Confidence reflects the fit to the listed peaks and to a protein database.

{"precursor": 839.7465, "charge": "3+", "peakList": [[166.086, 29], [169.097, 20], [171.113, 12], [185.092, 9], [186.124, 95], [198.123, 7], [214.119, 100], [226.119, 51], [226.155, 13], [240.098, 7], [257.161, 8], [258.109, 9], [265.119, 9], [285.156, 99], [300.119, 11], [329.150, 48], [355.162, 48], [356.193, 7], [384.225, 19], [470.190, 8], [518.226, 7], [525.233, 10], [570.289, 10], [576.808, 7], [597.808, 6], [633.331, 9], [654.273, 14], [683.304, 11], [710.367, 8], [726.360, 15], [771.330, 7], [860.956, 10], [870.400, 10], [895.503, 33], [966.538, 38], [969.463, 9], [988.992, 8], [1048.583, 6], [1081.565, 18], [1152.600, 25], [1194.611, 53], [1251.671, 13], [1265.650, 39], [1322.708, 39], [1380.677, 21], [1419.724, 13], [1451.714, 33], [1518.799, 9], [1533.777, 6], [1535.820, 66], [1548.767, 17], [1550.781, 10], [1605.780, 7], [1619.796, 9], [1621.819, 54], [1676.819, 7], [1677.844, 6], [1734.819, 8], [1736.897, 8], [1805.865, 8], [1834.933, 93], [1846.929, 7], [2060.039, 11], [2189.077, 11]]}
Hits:
1) NVAVADAPKVVREADPSDPQEYF	highly likely, 90%
Modifications: none
Elemental formula: C111H169N29O38
Monoisotopic mass: 2516.2183 Da
Mass error: -0.3 ppm
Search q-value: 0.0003
Source protein: Lysine--tRNA ligase (kars-1, Q22099)
Species: Caenorhabditis elegans
Precursor neutral mass: 2516.218 Da
Peak annotations: y(1) 166.086 | AP internal 169.097 | VA internal 171.113 | PS internal 185.092 | a(2) 186.124 | PQ-CO internal 198.123 | b(2) 214.119 | PQ internal 226.119 | PK internal 226.155 | QE-H2O internal 240.098 | a(3) 257.161 | QE internal 258.109 | b(3) 285.156 | DPS internal 300.119 | y(2) 329.150 | PQE internal 355.162 | b(4) 384.225 | DPQE internal 470.190 | PQEY internal 518.226 | PSDPQ internal 525.233 | b(6) 570.289 | PSDPQE internal 654.273 | y(5) 683.304 | b(15)-NH3 1518.799 | b(15) 1535.820 | b(18) 1834.933 | b(20) 2060.039 | b(21) 2189.077

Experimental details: The material is from Caenorhabditis elegans. Recorded for this sample: strain: syp-4::ha(ie29); gfp::cosa-1(meIs8); genotype: HA-tagged SYP-4, GFP-tagged COSA-1; material: meiotic nuclei from germline; time: young adult (48 hours after L1); medium: peptone-enriched nematode growth medium with E. coli OP50; treatment: bait: anti-HA antibody (SYP-4::HA); extract: anti-HA immunoprecipitation, in-gel digestion. Proteins were subjected to digestion with chymotrypsin.